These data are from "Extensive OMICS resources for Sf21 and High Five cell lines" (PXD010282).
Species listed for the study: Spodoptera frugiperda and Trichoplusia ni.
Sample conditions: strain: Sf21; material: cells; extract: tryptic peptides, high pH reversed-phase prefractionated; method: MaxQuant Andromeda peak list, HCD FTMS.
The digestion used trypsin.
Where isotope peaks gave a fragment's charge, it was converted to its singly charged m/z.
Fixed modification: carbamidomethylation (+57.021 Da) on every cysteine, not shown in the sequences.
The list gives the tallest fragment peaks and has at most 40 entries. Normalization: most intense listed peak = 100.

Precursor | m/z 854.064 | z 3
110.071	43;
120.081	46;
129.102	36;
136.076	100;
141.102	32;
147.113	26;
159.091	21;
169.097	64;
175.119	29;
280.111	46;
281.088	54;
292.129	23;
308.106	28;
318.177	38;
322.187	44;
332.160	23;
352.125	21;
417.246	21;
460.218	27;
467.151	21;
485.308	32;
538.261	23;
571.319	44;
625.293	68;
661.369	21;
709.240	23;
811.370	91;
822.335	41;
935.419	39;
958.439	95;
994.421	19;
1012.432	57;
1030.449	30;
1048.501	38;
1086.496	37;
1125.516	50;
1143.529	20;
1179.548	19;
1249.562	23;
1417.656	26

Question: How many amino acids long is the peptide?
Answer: It contains 21 residues.

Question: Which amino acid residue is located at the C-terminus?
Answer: R, that is, arginine.

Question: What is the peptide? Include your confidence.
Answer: EFDELHSATIPAYQFWSSEFR [0.99]

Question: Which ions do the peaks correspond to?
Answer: {"110.071": "immonium H", "120.081": "immonium F", "136.076": "immonium Y", "141.102": "internal-PA-CO", "159.091": "immonium W", "169.097": "internal-PA", "175.119": "y1", "292.129": "internal-YQ", "322.187": "y2", "332.160": "internal-PAY", "460.218": "internal-PAYQ", "538.261": "y4", "625.293": "y5", "811.370": "y6", "958.439": "y7", "1012.432": "b9-H2O", "1030.449": "b9", "1086.496": "y8", "1125.516": "b10-H2O", "1143.529": "b10", "1249.562": "y9", "1417.656": "y11"}

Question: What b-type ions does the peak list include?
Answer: b9 and b10.

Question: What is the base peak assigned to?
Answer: At m/z 136.076: immonium Y, corresponding to the immonium ion of tyrosine.

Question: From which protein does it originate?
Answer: Teneurin-a isoform X1 (LOC118263928, A0A9R0E9L7, Spodoptera frugiperda), residues 430 to 450; it is shared, with other genes numbering 1.

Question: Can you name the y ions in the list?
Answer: y1, y2, y4, y5, y6, y7, y8, y9 and y11.